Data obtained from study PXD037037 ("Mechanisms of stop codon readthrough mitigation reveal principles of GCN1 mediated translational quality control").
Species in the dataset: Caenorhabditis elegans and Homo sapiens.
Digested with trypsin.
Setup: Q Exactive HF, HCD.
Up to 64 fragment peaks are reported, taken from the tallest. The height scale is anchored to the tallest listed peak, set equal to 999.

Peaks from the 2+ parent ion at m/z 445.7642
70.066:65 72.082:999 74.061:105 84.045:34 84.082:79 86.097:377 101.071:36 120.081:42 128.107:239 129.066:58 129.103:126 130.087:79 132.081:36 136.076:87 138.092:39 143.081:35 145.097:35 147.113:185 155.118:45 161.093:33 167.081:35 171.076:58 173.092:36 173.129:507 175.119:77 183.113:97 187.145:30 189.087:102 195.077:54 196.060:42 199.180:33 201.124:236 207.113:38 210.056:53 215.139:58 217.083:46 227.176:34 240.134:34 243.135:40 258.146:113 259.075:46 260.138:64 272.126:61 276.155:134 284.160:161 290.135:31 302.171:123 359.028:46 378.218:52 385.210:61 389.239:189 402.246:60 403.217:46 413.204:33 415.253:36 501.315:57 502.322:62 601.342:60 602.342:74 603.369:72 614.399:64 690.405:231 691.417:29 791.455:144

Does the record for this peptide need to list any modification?
Nope.

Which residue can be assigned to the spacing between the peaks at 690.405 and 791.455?
The difference is 101.050, which corresponds to threonine (T), residue mass 101.048.

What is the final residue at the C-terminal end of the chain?
K, lysine.

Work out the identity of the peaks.
y1 +K = 147.11; y2 +E = 276.16; y3 +L = 389.24; y4 +I = 502.32; y5 +T = 603.37; y6 +S = 690.41; y7 +T = 791.46; b2 +VT = 201.12; y1-H2O = 129.10; y1-NH3 = 130.09; y2-H2O = 258.15; b2-H2O = 183.11; a2 = 173.13; internal TS-CO = 161.09; internal TS-H2O = 171.08; internal TI-CO = 187.15; internal TS = 189.09; internal IL-CO = 199.18; internal TI = 215.14; internal IL = 227.18; internal LE = 243.14; internal TST-H2O = 272.13; internal STI-H2O = 284.16; internal TST = 290.14; internal STI = 302.17; internal TSTI = 403.22; internal STIL = 415.25; imm(V) = 72.08; imm(T) = 74.06; imm(E-H2O) = 84.05; imm(K-NH3) = 84.08; imm(L/I) = 86.10

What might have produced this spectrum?
VTSTILEK (99%)